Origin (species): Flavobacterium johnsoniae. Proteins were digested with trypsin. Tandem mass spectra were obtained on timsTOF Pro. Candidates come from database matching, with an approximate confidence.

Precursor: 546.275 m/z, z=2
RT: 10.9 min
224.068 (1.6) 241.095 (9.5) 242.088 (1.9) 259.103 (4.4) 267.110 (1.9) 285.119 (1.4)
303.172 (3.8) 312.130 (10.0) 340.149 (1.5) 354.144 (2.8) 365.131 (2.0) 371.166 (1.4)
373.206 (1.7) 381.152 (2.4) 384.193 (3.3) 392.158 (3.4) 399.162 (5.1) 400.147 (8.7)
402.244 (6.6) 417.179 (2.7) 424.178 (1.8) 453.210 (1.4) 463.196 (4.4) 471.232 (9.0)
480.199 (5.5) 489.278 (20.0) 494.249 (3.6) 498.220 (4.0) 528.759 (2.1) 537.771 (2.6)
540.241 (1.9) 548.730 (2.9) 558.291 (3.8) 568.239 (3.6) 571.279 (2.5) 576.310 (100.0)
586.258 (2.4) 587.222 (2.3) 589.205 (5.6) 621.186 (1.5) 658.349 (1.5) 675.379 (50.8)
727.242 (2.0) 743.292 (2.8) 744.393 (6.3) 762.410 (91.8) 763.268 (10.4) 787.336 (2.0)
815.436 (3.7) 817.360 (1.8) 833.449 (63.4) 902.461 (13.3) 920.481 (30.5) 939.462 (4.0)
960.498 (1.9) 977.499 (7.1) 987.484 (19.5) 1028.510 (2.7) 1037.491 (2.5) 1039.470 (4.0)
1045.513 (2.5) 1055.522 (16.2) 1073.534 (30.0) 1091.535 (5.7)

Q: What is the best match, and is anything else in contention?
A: NGSASVSSVQR [confident, 99%]

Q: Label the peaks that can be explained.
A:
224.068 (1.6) [n/a] 241.095 (9.5) [b3-H2O+] 242.088 (1.9) [n/a] 259.103 (4.4) [b3+] 267.110 (1.9) [n/a] 285.119 (1.4) [n/a]
303.172 (3.8) [n/a] 312.130 (10.0) [b4-H2O+] 340.149 (1.5) [n/a] 354.144 (2.8) [n/a] 365.131 (2.0) [n/a] 371.166 (1.4) [n/a]
373.206 (1.7) [internal-VSSV] 381.152 (2.4) [n/a] 384.193 (3.3) [n/a] 392.158 (3.4) [n/a] 399.162 (5.1) [b5-H2O+] 400.147 (8.7) [b5-NH3+]
402.244 (6.6) [y3+] 417.179 (2.7) [n/a] 424.178 (1.8) [n/a] 453.210 (1.4) [n/a] 463.196 (4.4) [n/a] 471.232 (9.0) [n/a]
480.199 (5.5) [n/a] 489.278 (20.0) [y4+] 494.249 (3.6) [n/a] 498.220 (4.0) [n/a] 528.759 (2.1) [n/a] 537.771 (2.6) [n/a]
540.241 (1.9) [n/a] 548.730 (2.9) [n/a] 558.291 (3.8) [n/a] 568.239 (3.6) [n/a] 571.279 (2.5) [n/a] 576.310 (100.0) [y5+]
586.258 (2.4) [n/a] 587.222 (2.3) [n/a] 589.205 (5.6) [n/a] 621.186 (1.5) [n/a] 658.349 (1.5) [y6-NH3+] 675.379 (50.8) [y6+]
727.242 (2.0) [n/a] 743.292 (2.8) [n/a] 744.393 (6.3) [y7-H2O+] 762.410 (91.8) [y7+] 763.268 (10.4) [n/a] 787.336 (2.0) [n/a]
815.436 (3.7) [y8-H2O+] 817.360 (1.8) [n/a] 833.449 (63.4) [y8+] 902.461 (13.3) [y9-H2O+] 920.481 (30.5) [y9+] 939.462 (4.0) [n/a]
960.498 (1.9) [n/a] 977.499 (7.1) [y10+] 987.484 (19.5) [n/a] 1028.510 (2.7) [n/a] 1037.491 (2.5) [n/a] 1039.470 (4.0) [n/a]
1045.513 (2.5) [n/a] 1055.522 (16.2) [n/a] 1073.534 (30.0) [n/a] 1091.535 (5.7) [n/a]

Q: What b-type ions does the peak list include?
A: b3.

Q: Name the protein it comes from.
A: Starch-binding associating with outer membrane (SAMN05444388_11738, A0A1M5VFK1), residues 337 to 347.